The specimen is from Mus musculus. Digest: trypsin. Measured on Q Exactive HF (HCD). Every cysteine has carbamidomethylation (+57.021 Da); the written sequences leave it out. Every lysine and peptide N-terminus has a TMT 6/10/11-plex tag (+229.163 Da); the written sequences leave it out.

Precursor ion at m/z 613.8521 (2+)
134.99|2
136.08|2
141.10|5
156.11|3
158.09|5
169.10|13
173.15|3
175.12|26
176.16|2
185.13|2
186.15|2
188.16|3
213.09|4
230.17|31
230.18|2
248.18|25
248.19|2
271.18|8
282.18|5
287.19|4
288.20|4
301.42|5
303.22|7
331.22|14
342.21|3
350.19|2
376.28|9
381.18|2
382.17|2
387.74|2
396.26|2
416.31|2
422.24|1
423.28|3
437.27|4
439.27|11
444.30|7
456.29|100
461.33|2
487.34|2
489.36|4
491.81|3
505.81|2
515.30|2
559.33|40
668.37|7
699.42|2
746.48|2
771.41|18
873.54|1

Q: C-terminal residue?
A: R (arginine).

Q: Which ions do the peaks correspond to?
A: y1 at 175.12, y2 at 288.20, y4 at 456.29, y6 at 668.37, b1 at 331.22, b2 at 444.30, b3 at 559.33, b5 at 771.41, y1-NH3 at 158.09, y2-NH3 at 271.18, y3-NH3 at 342.21, y4-NH3 at 439.27, a1 at 303.22, a2 at 416.31, internal PA-CO at 141.10, internal PA at 169.10, internal AI at 185.13, internal DP at 213.09, internal PAI at 282.18, internal PDPA at 381.18, whole tag at 230.17

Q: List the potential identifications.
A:
- TLDPDPAIR (99%)

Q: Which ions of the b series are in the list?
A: b1, b2, b3 and b5.

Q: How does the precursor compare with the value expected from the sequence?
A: Calculation gives m/z 613.8507, hence an error of +2.2 ppm.

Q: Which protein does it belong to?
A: Exportin-2 (Cse1l, Q9ERK4), residues 18 to 26.

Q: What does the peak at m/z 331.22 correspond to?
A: Ion b1 is the peak at m/z 331.22: the first residue (T), charge 1+.